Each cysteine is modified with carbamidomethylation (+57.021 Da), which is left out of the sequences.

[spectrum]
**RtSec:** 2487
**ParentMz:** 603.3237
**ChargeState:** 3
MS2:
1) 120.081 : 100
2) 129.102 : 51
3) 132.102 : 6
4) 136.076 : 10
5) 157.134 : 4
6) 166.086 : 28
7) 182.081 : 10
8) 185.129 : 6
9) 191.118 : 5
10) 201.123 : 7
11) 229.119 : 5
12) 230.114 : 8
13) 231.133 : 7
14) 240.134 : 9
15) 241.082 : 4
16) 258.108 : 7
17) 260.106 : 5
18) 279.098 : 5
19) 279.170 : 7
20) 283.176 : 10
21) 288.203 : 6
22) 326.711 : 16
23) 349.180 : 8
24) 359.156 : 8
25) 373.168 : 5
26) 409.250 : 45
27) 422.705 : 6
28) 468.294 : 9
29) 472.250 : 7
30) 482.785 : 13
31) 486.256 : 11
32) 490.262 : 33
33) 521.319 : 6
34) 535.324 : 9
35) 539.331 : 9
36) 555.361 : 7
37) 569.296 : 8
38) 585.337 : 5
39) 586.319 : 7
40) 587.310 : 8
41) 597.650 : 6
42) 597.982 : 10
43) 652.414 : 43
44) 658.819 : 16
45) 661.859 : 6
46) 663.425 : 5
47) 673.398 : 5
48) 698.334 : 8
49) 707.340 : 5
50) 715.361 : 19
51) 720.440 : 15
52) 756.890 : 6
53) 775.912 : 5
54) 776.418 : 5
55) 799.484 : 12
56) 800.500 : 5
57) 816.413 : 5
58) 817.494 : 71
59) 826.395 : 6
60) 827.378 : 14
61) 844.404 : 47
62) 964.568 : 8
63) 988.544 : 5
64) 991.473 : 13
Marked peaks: F immonium 120.08 | y8 817.49 | b7 844.40 | y8++ 409.25 | y1 166.09 | b6 715.36 | y7 720.44 | b7-NH3 827.38 | b8 991.47 | y9++ 482.79 | b4 486.26 | internal PGK 283.18 | prec-NH3+++ isotope 597.98 | internal PGKGKA 539.33 | internal PGKGK 468.29 | b2-H2O 240.13 | y5 535.32 | b6-H2O++ 349.18 | b6-NH3 698.33 | b5-H2O 569.30 | internal TQE 359.16 | y9 964.57 | internal TQ 230.11 | internal QE 258.11 | y2 279.17 | internal DI-CO 201.12 | prec-NH3+++ 597.65 | b7++ 422.71 | b14-NH3++ 756.89 | y12++ 661.86 | internal AL 185.13 | b7-H2O 826.40 | internal DI 229.12 | y6 663.43 | b3 373.17 | y14++ isotope 776.42 | y14++ 775.91 | a7 816.41 | internal AL-CO 157.13
Sequence: KEDITQEFPGKGKALF
Match probability: 99%
Next best: none
Elemental formula: C83H130N20O25 | Bonds covered: 11 of 15 | Order taken from the database: K1-E2, T5-Q6, G12-A14

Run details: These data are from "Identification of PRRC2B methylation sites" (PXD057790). Organism(s): Homo sapiens. Sample details: strain: HEK 293T; extract: chymotrypsin digest. The peptides result from digestion with chymotrypsin. The instrument in this experiment was Q Exactive; ions were fragmented by HCD.